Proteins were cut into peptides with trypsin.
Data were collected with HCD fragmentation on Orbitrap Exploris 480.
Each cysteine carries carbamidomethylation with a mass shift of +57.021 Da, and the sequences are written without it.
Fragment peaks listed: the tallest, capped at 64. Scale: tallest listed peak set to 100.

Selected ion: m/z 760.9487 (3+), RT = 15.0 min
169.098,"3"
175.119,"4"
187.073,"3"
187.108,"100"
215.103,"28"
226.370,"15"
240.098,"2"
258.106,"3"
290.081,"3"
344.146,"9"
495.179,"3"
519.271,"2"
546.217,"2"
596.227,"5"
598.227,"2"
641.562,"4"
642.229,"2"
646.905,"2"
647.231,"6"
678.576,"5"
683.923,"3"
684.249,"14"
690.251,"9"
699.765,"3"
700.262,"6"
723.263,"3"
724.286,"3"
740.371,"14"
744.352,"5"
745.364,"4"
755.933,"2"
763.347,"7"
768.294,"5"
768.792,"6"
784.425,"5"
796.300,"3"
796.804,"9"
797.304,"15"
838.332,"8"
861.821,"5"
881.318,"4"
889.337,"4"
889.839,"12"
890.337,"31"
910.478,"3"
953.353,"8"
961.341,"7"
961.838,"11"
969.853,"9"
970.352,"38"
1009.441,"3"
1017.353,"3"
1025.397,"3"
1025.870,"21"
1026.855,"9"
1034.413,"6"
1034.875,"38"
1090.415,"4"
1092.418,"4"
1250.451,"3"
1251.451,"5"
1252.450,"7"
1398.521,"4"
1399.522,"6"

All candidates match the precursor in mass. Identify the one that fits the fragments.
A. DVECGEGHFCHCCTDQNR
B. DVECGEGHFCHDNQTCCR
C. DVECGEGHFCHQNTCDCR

DVECGEGHFCHDNQTCCR, option B. b and y ions matched: 9 for A, 13 for B and 9 for C.

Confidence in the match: 99%
Explained peaks: 175.119 (y1), 495.179 (y3), 596.227 (y4), 724.286 (y5), 838.332 (y6), 953.353 (y7), 1090.415 (y8), 1250.451 (y9), 796.300 (y12++), 889.337 (y14++), 215.103 (b2), 344.146 (b3), 690.251 (b6), 187.108 (a2), 1251.451 (y9 M+1)